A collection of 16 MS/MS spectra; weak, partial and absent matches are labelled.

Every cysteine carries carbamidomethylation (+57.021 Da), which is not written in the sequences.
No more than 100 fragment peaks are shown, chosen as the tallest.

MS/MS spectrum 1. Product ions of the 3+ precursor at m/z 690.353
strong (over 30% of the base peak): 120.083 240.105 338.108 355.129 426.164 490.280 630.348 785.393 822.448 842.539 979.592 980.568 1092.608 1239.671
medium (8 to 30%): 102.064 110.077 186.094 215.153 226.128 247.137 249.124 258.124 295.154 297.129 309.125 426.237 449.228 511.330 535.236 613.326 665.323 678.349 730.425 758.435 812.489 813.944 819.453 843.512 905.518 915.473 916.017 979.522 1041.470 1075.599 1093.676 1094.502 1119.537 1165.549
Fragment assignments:
630.348 y5
490.280 y8 2+ +HLV
822.448 y13 2+
915.473 y15 2+ +DA
979.522 y16 2+ +Q
355.129 b3 +[-17.0265]-QQD
426.164 b4 +A
613.326 y5-NH3
813.944 y13-NH3 2+
120.083 Imm-F
Putative peptide: [-17.0265]-QQDAQEFFLHLVNLVER (prob. 90%)
Intensity explained: 31% | Organism: Homo sapiens

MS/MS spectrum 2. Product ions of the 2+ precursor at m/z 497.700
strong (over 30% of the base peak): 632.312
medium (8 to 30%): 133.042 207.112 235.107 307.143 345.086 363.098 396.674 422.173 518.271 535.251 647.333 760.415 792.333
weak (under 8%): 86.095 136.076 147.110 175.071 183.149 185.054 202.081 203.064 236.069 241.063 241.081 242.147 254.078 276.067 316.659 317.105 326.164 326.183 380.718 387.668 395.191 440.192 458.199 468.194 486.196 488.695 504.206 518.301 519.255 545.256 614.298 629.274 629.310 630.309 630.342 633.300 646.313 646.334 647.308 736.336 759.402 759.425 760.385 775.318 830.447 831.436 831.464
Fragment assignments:
147.110 y1 +K
307.143 y2 +C
422.173 y3 +D
535.251 y4 +L
632.312 y5 +P
316.659 y5 2+
792.333 y6 +C
396.674 y6 2+
440.192 y7 2+ +S
203.064 b2 +DS
363.098 b3 +C
614.298 y5-H2O
775.318 y6-NH3
387.668 y6-H2O 2+
185.054 b2-H2O
345.086 b3-H2O
175.071 a2
488.695 p-H2O 2+
276.067 int(DC)
86.095 Imm-L/I
133.042 Imm-C(cam)
Putative peptide: DSCPLDCK (prob. 99%)
Intensity explained: 60% | Organism: Homo sapiens

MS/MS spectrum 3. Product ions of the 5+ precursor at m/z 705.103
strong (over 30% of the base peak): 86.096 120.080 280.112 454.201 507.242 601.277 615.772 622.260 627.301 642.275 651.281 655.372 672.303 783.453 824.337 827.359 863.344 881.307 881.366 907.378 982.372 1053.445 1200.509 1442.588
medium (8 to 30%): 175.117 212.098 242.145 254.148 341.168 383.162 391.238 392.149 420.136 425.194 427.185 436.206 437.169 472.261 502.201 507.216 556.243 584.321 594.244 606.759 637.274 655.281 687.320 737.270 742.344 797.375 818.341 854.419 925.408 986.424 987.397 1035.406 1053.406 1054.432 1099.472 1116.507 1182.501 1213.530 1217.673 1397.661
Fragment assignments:
175.117 y1 +R
436.206 y3 +TC
507.242 y4 +A
622.260 y5 +D
982.372 y9
1053.445 y10 +A
1200.509 y11 +F
1442.588 y14 +GNA
827.359 y16 2+ +PN
1054.432 y19 2+ +CFF
672.303 b6
502.201 b9 2+ +ESD
1116.507 b10 +I
615.772 b11 2+ +N
651.281 b12 2+ +A
863.344 y8-H2O
1035.406 y10-H2O
1182.501 y11-H2O
818.341 y16-H2O 2+
655.281 b6-NH3
1099.472 b10-NH3
1213.530 b11-NH3
606.759 b11-H2O 2+
642.275 b12-H2O 2+
1397.661 b13-NH3
454.201 int(PNGNA)
86.096 Imm-L/I
120.080 Imm-F
Putative peptide: QTFTGHESDINAICFFPNGNAFATGSDDATCR (prob. 90%)
Intensity explained: 54% | Organism: Homo sapiens

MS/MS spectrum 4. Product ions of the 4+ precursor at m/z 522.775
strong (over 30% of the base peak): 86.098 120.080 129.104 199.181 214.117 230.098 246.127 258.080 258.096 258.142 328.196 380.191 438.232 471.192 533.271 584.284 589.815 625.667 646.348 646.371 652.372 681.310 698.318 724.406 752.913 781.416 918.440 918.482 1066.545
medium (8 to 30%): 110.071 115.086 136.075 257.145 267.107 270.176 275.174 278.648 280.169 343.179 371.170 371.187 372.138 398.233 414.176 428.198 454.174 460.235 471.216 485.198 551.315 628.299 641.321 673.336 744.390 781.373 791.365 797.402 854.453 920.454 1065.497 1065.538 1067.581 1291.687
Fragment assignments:
275.174 y2 +QK
438.232 y3 +Y
551.315 y4 +L
652.372 y5 +T
781.416 y6 +E
918.482 y7 +H
1065.538 y8 +F
533.271 y8 2+
589.815 y9 2+ +L
1291.687 y10 +I
646.348 y10 2+
724.406 y12 2+ +GV
752.913 y13 2+ +G
625.667 y16 3+ +PCI
214.117 b2 +VN
584.284 b5 +PCI
698.318 b7 +GG
797.402 b8 +V
129.104 y1-H2O
258.142 y2-NH3
744.390 y13-NH3 2+
454.174 b4-NH3
681.310 b7-NH3
267.107 int(HE)
414.176 int(FHE)
428.198 int(PCIG)
86.098 Imm-L/I
110.071 Imm-H
120.080 Imm-F
136.075 Imm-Y
Putative peptide: VNPCIGGVILFHETLYQK (prob. 99%)
Intensity explained: 55% | Organism: Homo sapiens

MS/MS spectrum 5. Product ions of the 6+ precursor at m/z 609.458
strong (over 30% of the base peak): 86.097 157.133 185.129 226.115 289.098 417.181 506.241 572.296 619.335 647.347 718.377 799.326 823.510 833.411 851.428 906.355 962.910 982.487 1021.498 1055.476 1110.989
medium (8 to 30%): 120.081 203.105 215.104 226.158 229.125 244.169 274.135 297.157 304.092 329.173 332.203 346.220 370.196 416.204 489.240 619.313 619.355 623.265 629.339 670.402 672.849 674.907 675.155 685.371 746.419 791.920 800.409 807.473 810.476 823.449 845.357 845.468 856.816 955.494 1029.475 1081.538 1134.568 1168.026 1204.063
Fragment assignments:
506.241 y4
619.313 y5 +L
833.411 y7 +DV
1021.498 y9 +GM
1134.568 y10 +L
185.129 b2 +AI
845.357 b15-NH3 2+
157.133 a2
297.157 int(PQA)
417.181 int(LGMD)
86.097 Imm-L/I
120.081 Imm-F
Putative peptide: AIVDCGFEHPSEVQHECIPQAILGMDVLCQAK (prob. 60%)

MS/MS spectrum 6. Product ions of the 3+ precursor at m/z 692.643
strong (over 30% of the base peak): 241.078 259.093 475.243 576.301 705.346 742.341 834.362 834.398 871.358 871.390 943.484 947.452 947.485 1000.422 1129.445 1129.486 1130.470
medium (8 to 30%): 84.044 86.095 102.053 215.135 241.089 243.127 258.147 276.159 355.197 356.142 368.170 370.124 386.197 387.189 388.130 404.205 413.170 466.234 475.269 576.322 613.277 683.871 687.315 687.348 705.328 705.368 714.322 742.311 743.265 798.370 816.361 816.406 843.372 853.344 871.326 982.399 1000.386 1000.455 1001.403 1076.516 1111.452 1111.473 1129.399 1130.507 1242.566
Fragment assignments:
276.159 y2 +EK
475.243 y4 +AQ
576.301 y5 +T
705.346 y6 +E
834.398 y7 +E
947.452 y8 +L
1076.516 y9 +E
355.197 b3 +KPE
613.277 b5 +EE
742.311 b6 +E
871.358 b7 +E
1000.422 b8 +E
1129.445 b9 +E
258.147 y2-H2O
386.197 y3-H2O
387.189 y3-NH3
816.361 y7-H2O
466.234 b4-H2O
853.344 b7-H2O
982.399 b8-H2O
1111.452 b9-H2O
843.372 a7
259.093 int(EE)
356.142 int(PEE)
84.044 Imm-E-H2O
86.095 Imm-L/I
Putative peptide: KPEEEEEEELEETAQEK (prob. 99%)
Intensity explained: 49% | Organism: Homo sapiens

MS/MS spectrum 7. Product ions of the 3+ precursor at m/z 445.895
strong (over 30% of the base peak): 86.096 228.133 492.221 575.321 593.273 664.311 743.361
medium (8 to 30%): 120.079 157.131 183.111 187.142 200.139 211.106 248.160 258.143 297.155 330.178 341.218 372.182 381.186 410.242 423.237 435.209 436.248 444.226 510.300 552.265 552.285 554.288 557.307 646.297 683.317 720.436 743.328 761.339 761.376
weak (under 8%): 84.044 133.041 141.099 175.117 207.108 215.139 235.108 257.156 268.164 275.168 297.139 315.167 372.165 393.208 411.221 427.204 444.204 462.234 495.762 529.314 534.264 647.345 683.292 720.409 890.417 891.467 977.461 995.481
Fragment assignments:
275.168 y2 +QK
435.209 y3 +C
492.221 y4 +G
593.273 y5 +T
297.139 y5 2+
664.311 y6 +A
761.376 y7 +P
381.186 y7 2+
995.481 y9 +SF
228.133 b2 +LN
341.218 b3 +I
575.321 b5 +SF
258.143 y2-NH3
646.297 y6-H2O
743.361 y7-H2O
372.182 y7-H2O 2+
890.417 y8-H2O
977.461 y9-H2O
211.106 b2-NH3
410.242 b4-H2O
411.221 b4-NH3
557.307 b5-H2O
200.139 a2
235.108 int(SF)
297.155 int(NIS-H2O)
315.167 int(NIS)
462.234 int(NISF)
84.044 Imm-Q-NH3
86.096 Imm-L/I
120.079 Imm-F
Putative peptide: LNISFPATGCQK (prob. 99%)
Intensity explained: 66% | Organism: Homo sapiens

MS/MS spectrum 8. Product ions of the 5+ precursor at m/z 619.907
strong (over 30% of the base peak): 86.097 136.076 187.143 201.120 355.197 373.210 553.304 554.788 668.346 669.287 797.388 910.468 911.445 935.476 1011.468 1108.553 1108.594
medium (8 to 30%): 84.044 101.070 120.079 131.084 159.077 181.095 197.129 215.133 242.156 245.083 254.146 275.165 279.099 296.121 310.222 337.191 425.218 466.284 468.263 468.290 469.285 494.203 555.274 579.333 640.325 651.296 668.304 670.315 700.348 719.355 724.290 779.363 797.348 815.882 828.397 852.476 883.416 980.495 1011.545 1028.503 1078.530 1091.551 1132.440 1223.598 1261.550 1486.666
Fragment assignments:
466.284 y3 +YRK
553.304 y4 +S
668.346 y5 +D
797.388 y6 +E
910.468 y7 +I
1108.553 y9 +PT
554.788 y9 2+
1223.598 y10 +D
815.882 y13 2+ +DEY
159.077 b2 +SA
373.210 b4 +LT
779.363 y6-H2O
1091.551 y9-NH3
254.146 b3-H2O
355.197 b4-H2O
468.290 b5-H2O
131.084 a2
279.099 int(YD)
84.044 Imm-E-H2O
86.097 Imm-L/I
120.079 Imm-F
136.076 Imm-Y
Putative peptide: SALTIQLIQNHFVDEYDPTIEDSYRK (prob. 90%)
Intensity explained: 50%

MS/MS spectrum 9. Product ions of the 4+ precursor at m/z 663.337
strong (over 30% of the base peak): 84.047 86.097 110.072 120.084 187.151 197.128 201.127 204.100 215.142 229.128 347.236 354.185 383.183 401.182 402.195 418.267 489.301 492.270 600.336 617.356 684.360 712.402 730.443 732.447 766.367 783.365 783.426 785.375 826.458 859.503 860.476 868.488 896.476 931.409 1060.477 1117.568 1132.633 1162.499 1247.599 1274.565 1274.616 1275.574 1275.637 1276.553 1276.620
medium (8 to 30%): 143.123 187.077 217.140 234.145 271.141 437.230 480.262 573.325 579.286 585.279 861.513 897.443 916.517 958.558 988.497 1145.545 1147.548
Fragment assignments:
234.145 y2 +SK
418.267 y4 +AL
489.301 y5 +A
617.356 y6 +Q
730.443 y7 +I
859.503 y8 +E
958.558 y9 +V
1132.633 y11 +SS
215.142 b2 +LT
1145.545 b10
1274.565 b11 +E
201.127 y4-NH3 2+
600.336 y6-NH3
988.497 y18-NH3 2+
197.128 b2-H2O
271.141 int(QAA)
86.097 Imm-L/I
Putative peptide: LTESINRDSEEPFSSVEIQAALSK (prob. 90%)
Intensity explained: 30% | Organism: Homo sapiens

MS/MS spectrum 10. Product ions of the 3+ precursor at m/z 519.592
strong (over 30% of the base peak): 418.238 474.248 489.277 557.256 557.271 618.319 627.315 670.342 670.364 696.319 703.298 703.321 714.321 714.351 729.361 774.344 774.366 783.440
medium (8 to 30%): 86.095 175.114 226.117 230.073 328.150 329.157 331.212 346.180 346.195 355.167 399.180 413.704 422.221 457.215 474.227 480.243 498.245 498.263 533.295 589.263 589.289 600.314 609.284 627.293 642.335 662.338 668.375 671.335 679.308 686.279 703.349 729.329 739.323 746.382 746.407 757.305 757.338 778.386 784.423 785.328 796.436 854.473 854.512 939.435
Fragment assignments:
331.212 y3 +GVR
418.238 y4 +S
489.277 y5 +A
618.319 y6 +E
746.382 y7 +Q
422.221 y8 2+ +P
328.150 b3 +TPE
399.180 b4 +A
498.263 b5 +V
627.293 b6 +E
714.321 b7 +S
939.435 b9 +PQ
600.314 y6-H2O
729.361 y7-NH3
413.704 y8-NH3 2+
457.215 y9-NH3 2+
480.243 b5-H2O
609.284 b6-H2O
696.319 b7-H2O
Putative peptide: TPEAVESPQEASGVR (prob. 90%)
Intensity explained: 32% | Organism: Homo sapiens

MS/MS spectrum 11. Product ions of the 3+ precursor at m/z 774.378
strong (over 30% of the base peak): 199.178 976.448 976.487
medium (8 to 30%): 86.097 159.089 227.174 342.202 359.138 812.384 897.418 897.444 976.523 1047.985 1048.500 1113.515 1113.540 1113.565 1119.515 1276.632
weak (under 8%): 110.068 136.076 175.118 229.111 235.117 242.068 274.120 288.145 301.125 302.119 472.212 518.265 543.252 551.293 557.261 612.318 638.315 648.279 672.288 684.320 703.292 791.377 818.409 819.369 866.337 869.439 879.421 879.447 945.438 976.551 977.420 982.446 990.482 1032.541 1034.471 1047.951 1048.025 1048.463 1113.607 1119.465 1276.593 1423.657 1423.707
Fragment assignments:
175.118 y1 +R
551.293 y4 +YNV
879.421 y7 +AQE
976.487 y8 +P
1113.540 y9 +H
1276.593 y10 +Y
1423.657 y11 +F
812.384 y13 2+ +AE
897.444 y15 2+ +GL
990.482 y16 2+ +W
1047.985 y17 2+ +D
227.174 b2 +LI
342.202 b3 +D
791.377 y6-NH3
199.178 a2
235.117 int(HP)
86.097 Imm-L/I
110.068 Imm-H
136.076 Imm-Y
Putative peptide: LIDWGLAEFYHPAQEYNVR (prob. 99%)
Intensity explained: 50% | Organism: Homo sapiens

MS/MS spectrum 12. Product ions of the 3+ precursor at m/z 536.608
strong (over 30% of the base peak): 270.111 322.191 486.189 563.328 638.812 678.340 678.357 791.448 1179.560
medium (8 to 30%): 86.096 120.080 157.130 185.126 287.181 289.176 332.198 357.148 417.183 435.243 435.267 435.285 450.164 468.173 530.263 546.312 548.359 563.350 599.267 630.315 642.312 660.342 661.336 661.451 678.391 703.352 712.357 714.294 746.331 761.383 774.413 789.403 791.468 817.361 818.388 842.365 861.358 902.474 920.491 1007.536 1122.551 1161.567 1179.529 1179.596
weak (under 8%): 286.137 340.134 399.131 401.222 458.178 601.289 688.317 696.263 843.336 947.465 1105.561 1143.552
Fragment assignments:
322.191 y2 +FR
435.267 y3 +L
563.328 y4 +Q
678.357 y5 +D
791.448 y6 +I
920.491 y7 +E
1122.551 y9 +DS
1179.560 y10 +G
638.812 y11 2+ +P
712.357 y12 2+ +F
185.126 b2 +AL
332.198 b3 +F
601.289 b6 +PGD
688.317 b7 +S
817.361 b8 +E
546.312 y4-NH3
660.342 y5-H2O
661.336 y5-NH3
774.413 y6-NH3
902.474 y7-H2O
1161.567 y10-H2O
703.352 y12-H2O 2+
157.130 a2
270.111 int(PGD)
599.267 int(PGDSEI)
86.096 Imm-L/I
120.080 Imm-F
Putative peptide: ALFPGDSEIDQLFR (prob. 99%)
Intensity explained: 57%

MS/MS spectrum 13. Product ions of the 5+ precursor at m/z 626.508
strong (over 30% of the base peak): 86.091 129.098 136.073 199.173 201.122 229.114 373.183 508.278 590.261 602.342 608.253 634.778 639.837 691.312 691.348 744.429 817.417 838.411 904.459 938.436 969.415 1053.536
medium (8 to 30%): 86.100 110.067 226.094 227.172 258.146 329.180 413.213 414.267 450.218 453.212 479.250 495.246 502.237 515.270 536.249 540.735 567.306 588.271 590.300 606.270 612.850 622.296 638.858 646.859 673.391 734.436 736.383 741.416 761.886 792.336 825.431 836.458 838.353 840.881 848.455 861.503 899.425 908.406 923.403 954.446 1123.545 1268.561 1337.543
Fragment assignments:
453.212 y3 +YDR
590.261 y4 +H
691.312 y5 +T
969.415 y7 +MF
606.270 y9 2+ +NQ
1268.561 y10 +G
634.778 y10 2+
840.881 y14 2+
227.172 b2 +LL
1053.536 b9
540.735 y8-NH3 2+
413.213 int(LGNQ)
136.073 Imm-Y
Putative peptide: LLEMNLMHAPQVADAILGNQMFTHYDR (prob. 90%)
Intensity explained: 24% | Organism: Homo sapiens

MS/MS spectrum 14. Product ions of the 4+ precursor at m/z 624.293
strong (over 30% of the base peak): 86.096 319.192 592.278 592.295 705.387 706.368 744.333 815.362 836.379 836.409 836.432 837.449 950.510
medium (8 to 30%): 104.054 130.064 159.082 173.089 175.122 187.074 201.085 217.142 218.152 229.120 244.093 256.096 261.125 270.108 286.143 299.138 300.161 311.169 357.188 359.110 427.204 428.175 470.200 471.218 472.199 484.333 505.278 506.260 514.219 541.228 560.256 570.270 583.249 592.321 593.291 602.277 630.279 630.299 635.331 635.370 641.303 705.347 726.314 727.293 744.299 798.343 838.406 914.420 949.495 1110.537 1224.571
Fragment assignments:
218.152 y2 +AK
319.192 y3 +T
592.295 y6 +SGE
705.387 y7 +L
836.409 y8 +M
949.495 y9 +I
1224.571 y11 +DC
201.085 b2 +AE
630.279 b7
815.362 b9 +NA
914.420 b10 +V
541.228 b6-H2O
726.314 b8-H2O
727.293 b8-NH3
173.089 a2
602.277 a7
244.093 int(DGA)
86.096 Imm-L/I
104.054 Imm-M
Putative peptide: AEGSDVANAVLDGADCIMLSGETAK (prob. 90%)
Intensity explained: 42% | Organism: Homo sapiens

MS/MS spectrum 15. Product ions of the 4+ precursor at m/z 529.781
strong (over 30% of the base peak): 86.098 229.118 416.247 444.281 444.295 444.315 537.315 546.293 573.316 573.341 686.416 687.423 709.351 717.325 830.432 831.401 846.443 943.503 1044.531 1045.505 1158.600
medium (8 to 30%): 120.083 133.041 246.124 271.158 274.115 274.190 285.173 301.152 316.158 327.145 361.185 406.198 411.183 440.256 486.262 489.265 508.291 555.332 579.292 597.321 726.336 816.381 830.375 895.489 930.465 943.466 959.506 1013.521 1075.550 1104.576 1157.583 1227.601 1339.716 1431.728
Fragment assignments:
274.190 y2 +VR
444.295 y4 +GL
573.341 y5 +E
686.416 y6 +L
846.443 y7 +C
229.118 b2 +ID
1044.531 b9
1157.583 b10 +L
579.292 b10 2+
555.332 y5-H2O
86.098 Imm-L/I
Putative peptide: IDVPANRYDLLCLEGLVR (prob. 90%)
Intensity explained: 29% | Organism: Homo sapiens

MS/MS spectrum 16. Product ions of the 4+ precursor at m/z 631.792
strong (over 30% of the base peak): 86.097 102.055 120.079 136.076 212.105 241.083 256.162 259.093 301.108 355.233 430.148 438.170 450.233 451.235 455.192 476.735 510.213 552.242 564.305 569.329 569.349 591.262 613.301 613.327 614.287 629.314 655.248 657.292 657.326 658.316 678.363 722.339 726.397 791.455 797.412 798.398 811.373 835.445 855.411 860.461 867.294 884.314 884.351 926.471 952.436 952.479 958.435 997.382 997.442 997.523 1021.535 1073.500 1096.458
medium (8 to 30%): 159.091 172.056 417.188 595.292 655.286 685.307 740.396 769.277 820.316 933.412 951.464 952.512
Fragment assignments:
450.233 y4
613.301 y5 +Y
726.397 y6 +L
797.412 y7 +A
926.471 y8 +E
657.292 b6
811.373 b8 +PG
958.435 b9 +F
595.292 y5-H2O
86.097 Imm-L/I
102.055 Imm-E
120.079 Imm-F
136.076 Imm-Y
Putative peptide: GSIHDFPGFDPNQDAEALYTAMK (prob. 90%)
Intensity explained: 25% | Organism: Homo sapiens

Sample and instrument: Biological source: Homo sapiens. Digestion: trypsin. Run on TripleTOF 5600.